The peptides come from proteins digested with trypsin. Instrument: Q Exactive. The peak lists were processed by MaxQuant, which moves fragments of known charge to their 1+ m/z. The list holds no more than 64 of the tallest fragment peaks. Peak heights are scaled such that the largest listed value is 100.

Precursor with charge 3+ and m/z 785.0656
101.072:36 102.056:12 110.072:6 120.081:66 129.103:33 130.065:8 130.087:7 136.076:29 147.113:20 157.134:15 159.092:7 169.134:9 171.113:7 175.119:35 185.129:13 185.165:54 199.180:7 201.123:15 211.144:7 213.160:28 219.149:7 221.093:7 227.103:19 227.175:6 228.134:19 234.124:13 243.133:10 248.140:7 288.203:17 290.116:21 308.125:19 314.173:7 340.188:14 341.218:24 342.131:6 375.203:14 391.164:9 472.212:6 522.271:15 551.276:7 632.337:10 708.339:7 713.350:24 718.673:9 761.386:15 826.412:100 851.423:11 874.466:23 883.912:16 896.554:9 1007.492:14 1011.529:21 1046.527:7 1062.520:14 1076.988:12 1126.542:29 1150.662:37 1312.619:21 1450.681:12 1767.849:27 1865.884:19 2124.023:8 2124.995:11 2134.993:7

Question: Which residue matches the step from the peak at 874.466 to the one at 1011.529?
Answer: Gap 137.063: histidine (H), residue mass 137.059.

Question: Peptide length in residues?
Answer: It contains 19 residues.

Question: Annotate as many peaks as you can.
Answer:
175.119,y1
288.203,y2
632.337,y5
761.386,y6
874.466,y7
1011.529,y8
1126.542,y9
1312.619,y10
713.350,y11(2+)
826.412,y13(2+)
883.912,y14(2+)
1865.884,y15
213.160,b2
341.218,b3
2124.023,y17-NH3
1062.520,y17-NH3(2+)
185.165,a2
227.103,PE internal
228.134,VQ internal
243.133,EL internal
340.188,PEL internal
342.131,DPE internal
375.203,VQF internal
101.072,imm. Q
102.056,imm. E
110.072,imm. H
120.081,imm. F
159.092,imm. W

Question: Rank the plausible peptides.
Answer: IVQFVDPELWDHLETNEIR (confidence 99%)

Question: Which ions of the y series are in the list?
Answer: y1, y2, y5, y6, y7, y8, y9, y10, y11, y13, y14 and y15.

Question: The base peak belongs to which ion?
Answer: For m/z 826.412, the assignment is y13(2+): the last 13 residues (PELWDHLETNEIR), charge 2+.

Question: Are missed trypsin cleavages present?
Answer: None were missed.